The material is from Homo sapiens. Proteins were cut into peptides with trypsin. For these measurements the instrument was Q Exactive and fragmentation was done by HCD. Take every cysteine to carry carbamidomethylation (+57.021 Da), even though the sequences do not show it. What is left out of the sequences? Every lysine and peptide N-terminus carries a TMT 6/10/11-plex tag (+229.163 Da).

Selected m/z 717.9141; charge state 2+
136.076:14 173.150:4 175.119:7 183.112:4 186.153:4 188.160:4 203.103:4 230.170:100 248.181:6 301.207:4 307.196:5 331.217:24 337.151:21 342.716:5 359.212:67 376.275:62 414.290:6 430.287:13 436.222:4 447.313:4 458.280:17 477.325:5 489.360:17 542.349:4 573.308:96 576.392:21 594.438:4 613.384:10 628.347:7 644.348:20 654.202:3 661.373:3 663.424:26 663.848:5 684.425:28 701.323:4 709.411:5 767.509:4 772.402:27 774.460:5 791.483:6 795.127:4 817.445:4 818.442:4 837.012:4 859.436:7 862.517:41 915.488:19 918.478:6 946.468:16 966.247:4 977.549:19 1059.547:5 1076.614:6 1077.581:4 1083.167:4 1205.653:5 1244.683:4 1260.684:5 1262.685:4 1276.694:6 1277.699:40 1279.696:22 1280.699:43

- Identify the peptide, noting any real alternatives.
  EVDAQSSLK (0.99)

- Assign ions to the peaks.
    230.170 tag ion
  331.217 a1
  359.212 b1
  376.275 y1
  430.287 a2
  458.280 b2
  489.360 y2
  573.308 b3
  576.392 y3
  644.348 b4
  663.424 y4
  772.402 b5
  774.460 y5-NH3
  791.483 y5
  859.436 b6
  862.517 y6
  918.478 a7
  946.468 b7
  977.549 y7
  1059.547 b8
  1076.614 y8